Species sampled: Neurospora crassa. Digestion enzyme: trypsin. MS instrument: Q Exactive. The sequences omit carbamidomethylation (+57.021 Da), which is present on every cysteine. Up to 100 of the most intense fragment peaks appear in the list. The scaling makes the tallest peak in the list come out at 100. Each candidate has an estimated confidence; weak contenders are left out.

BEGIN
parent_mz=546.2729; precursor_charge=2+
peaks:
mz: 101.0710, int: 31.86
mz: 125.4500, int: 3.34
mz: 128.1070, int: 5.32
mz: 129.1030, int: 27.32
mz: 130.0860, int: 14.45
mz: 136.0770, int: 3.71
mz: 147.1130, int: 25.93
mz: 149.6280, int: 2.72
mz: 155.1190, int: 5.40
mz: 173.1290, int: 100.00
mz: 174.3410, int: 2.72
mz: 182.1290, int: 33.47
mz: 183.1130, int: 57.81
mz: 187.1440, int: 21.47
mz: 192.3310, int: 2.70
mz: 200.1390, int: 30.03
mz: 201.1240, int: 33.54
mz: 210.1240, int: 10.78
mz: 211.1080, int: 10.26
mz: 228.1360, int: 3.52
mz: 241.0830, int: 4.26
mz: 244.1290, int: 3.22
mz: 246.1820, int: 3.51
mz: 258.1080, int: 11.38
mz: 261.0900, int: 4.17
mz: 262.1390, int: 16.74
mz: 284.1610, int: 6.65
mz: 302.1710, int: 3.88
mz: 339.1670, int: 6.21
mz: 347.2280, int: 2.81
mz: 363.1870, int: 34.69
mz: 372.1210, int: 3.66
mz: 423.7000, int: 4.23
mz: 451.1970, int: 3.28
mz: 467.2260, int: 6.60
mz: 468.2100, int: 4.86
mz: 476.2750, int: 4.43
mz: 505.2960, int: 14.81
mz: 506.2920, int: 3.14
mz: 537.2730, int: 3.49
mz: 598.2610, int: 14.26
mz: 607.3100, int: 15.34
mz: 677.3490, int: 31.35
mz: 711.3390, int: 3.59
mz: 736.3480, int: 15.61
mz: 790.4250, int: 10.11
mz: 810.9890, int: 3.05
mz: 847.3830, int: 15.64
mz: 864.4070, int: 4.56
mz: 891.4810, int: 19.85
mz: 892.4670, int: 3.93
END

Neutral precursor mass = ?
1090.531 Da, the result of (m/z minus 1.00728) times 2.

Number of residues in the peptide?
It contains 9 residues.

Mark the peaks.
147.1130 [y1 +K] | 262.1390 [y2 +D] | 363.1870 [y3 +T] | 476.2750 [y4 +L] | 607.3100 [y5 +M] | 736.3480 [y6 +E] | 864.4070 [y7 +Q] | 228.1360 [b2 +QV] | 129.1030 [y1-H2O] | 130.0860 [y1-NH3] | 244.1290 [y2-H2O] | 847.3830 [y7-NH3] | 423.7000 [y7-H2O(2+)] | 210.1240 [b2-H2O] | 211.1080 [b2-NH3] | 339.1670 [b3-NH3] | 467.2260 [b4-H2O] | 468.2100 [b4-NH3] | 598.2610 [b5-H2O] | 711.3390 [b6-H2O] | 101.0710 [a1] | 200.1390 [a2] | 537.2730 [precursor-H2O(2+)]

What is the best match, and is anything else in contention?
  QVQEMLTDK, 0.99

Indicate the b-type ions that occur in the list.
b2.

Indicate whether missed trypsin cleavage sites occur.
No.

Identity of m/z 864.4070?
m/z 864.4070: y7, the last 7 residues (QEMLTDK), charge 1+.

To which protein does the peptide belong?
Pyruvate decarboxylase (cfp, P33287), residues 377 to 385.